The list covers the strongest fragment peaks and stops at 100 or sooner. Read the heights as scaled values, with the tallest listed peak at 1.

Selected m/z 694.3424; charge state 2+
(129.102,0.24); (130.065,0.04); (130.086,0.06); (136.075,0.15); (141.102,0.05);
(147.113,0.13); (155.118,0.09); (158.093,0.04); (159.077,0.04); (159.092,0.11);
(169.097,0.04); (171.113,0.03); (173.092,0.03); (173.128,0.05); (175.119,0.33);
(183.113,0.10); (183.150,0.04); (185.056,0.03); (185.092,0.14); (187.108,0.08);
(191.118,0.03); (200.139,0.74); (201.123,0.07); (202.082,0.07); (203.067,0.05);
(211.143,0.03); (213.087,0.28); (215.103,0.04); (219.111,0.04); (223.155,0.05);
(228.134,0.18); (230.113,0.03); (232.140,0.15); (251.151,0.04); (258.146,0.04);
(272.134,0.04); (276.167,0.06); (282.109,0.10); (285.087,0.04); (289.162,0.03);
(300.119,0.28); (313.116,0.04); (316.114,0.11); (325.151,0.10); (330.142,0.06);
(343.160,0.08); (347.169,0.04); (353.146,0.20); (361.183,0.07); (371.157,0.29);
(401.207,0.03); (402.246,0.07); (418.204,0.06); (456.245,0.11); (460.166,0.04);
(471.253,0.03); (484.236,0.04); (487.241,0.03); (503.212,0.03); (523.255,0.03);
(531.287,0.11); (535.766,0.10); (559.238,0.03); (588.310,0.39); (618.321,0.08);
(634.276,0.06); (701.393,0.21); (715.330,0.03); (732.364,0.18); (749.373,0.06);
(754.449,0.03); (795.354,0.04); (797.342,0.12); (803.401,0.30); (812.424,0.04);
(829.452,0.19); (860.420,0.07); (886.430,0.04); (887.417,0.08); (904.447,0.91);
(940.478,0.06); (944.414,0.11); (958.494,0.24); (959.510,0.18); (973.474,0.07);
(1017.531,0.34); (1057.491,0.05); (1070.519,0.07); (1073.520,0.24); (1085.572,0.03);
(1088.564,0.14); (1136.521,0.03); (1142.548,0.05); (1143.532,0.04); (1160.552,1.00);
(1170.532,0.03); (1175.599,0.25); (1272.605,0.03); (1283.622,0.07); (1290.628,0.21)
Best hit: NISDEQLGGIADR
Est. probability: 99%
Modifications: none | Chemical formula: C56H94N18O23 | Calculated monoisotopic mass: 1386.6739 Da | Precursor mass error: -2.6 ppm | Matched intensity: 34% | Bond coverage: 9 of 12 | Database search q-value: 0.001 | Measured neutral mass: 1386.670 Da | Order taken from the database: N1-I2, G9-I10, A11-D12
Fragment annotation: 158.09 y1-NH3+; 175.12 y1+; 200.14 a2+; 228.13 b2+; 272.13 y2-H2O+; 361.18 y3+; 460.17 int SDEQ; 531.29 y5+; 559.24 b5+; 588.31 y6+; 701.39 y7+; 812.42 y8-NH3+; 829.45 y8+; 940.48 y9-H2O+; 958.49 y9+; 1073.52 y10+; 1142.55 y11-H2O+; 1143.53 y11-NH3+; 1160.55 y11+

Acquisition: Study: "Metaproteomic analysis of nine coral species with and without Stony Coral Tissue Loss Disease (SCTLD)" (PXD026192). Recorded for this sample: organism: Dichocoenia stokesii; material: coral nubbin (tissue with skeleton). Proteins were proteolysed with trypsin. The instrument in this experiment was Orbitrap Fusion Lumos.